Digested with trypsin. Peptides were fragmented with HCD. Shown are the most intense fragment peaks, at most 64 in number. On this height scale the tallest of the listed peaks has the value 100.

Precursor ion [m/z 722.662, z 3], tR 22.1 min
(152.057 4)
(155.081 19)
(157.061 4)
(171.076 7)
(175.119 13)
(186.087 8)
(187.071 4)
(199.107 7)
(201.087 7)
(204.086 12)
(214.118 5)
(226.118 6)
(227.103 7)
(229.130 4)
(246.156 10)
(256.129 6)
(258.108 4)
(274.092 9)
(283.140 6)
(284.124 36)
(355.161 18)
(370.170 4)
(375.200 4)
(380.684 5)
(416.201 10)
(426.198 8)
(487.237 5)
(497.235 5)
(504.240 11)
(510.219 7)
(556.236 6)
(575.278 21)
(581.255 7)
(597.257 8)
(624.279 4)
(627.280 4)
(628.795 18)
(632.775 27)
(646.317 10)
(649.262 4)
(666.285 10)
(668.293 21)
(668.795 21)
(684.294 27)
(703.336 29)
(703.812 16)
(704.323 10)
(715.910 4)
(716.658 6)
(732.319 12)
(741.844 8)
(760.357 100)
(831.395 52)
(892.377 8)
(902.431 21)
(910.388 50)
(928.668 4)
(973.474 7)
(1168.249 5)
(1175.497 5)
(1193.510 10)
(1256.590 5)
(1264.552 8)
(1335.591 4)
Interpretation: GPGASGEQPEPGEAAAGGAAEEAR [98%]
Calculated monoisotopic mass: 2164.9621 Da; Explained intensity: 77%; Bond coverage: 17 of 23; Observed mass: 2164.964 Da; Residues whose order the peaks leave open: G1-P2, G3-A4, G6-E7, P9-E10, P11-E13
Identified fragments: [(175.119, "y1 +R"), (246.156, "y2 +A"), (375.200, "y3 +E"), (504.240, "y4 +E"), (575.278, "y5 +A"), (646.317, "y6 +A"), (703.336, "y7 +G"), (760.357, "y8 +G"), (380.684, "y8^2+"), (831.395, "y9 +A"), (416.201, "y9^2+"), (902.431, "y10 +A"), (973.474, "y11 +A"), (487.237, "y11^2+"), (1256.590, "y14 +PGE"), (628.795, "y14^2+"), (741.844, "y16^2+ +PE"), (155.081, "b2 +GP"), (283.140, "b4 +GA"), (370.170, "b5 +S"), (556.236, "b7 +GE"), (684.294, "b8 +Q"), (910.388, "b10 +PE"), (1193.510, "b13 +PGE"), (1264.552, "b14 +A"), (1335.591, "b15 +A"), (229.130, "y2-NH3"), (666.285, "b8-H2O"), (892.377, "b10-H2O"), (1175.497, "b13-H2O"), (716.658, "parent-H2O^3+"), (186.087, "internal-AGG"), (187.071, "internal-GE"), (199.107, "internal-PE-CO"), (201.087, "internal-EA"), (214.118, "internal-AAA"), (226.118, "internal-QP"), (227.103, "internal-PE"), (258.108, "internal-EQ"), (284.124, "internal-EPG"), (355.161, "internal-EQP"), (426.198, "internal-PGEAA"), (497.235, "internal-PGEAAA"), (510.219, "internal-PEPGE"), (581.255, "internal-PEPGEA")]